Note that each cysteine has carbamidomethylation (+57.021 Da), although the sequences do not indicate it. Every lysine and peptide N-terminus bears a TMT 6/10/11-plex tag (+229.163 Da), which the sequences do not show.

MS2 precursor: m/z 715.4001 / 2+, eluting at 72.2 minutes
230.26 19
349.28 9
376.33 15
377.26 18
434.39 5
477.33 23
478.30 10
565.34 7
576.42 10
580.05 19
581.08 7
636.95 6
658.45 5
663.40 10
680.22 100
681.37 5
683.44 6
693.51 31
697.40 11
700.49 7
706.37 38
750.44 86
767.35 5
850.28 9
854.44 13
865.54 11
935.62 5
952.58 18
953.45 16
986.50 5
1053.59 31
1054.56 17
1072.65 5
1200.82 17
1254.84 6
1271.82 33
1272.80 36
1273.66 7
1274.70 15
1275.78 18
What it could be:
  FTSDSSVTK, probability 99%
Mods: only the fixed ones; Molecular formula: C57[13C]8H106N12[15N]2O21; Bond coverage: 8 of 8; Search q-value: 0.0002; Protein: Exoskeleton protein RP43 (PAPYR_3581, A0ABQ8UP16); Position in protein: 115-123; Organism: Paratrimastix pyriformis
Peak identities: y1 376.33, y2 477.33, y3 576.42, y4 663.40, y5 750.44, y6 865.54, y7 952.58, y8 1053.59, b1 377.26, b2 478.30, b3 565.34, b4 680.22, b5 767.35, b6 854.44, b8 1054.56, a1 349.28, prec-H2O++ 706.37, b4 isotope 681.37

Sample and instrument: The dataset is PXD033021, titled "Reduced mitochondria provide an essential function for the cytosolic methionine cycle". Origin (species): Paratrimastix pyriformis. Recorded for this sample: material: cells; tmt channels: differential centrifugation subcellular fractions (LOPIT). Peptides were produced with trypsin as the protease. The peptide ions were fragmented by CID; the mass spectrometer was Orbitrap Fusion. The fragment scans are low resolution (about ±0.5 m/z).